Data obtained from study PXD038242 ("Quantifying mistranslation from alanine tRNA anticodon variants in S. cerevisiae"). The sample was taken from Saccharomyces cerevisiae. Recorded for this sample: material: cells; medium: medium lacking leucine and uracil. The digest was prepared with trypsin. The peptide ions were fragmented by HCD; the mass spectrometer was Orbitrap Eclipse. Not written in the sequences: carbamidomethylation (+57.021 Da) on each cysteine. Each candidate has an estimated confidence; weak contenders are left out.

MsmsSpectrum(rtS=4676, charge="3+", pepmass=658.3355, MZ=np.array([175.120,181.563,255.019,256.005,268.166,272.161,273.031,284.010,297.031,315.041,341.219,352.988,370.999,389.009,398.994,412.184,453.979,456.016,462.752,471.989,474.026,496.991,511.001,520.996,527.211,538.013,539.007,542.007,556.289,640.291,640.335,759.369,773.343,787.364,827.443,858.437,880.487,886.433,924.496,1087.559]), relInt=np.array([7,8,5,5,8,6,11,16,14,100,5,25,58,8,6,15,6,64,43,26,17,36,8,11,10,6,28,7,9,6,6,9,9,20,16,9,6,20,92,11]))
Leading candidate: LPQGEDFVYPK(ac)TSFFR
Estimated confidence: probable, 90%
Modifications: acetylation on K11; Calculated monoisotopic mass: 1971.9731 Da; Precursor mass error: +5.9 ppm; Cleavages seen: 7 of 15; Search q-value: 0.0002; Protein: Dolichyl-phosphate-mannose--protein mannosyltransferase 3 (PMT3, P47190); Location: 528-543; Organism: Saccharomyces cerevisiae; Observed mass: 1971.985 Da; Stretches of unproven order: L1-D6, K11-T12, S13-F15
Interpreted peaks:
y(1): 175.12
PQGE internal: 412.18
y(7)^2: 462.75
PQGED internal: 527.21
y(4): 556.29
b(6): 640.29
a(7): 759.37
b(7): 787.36
y(6): 827.44
a(8): 858.44
b(8): 886.43
y(7): 924.50
y(8): 1087.56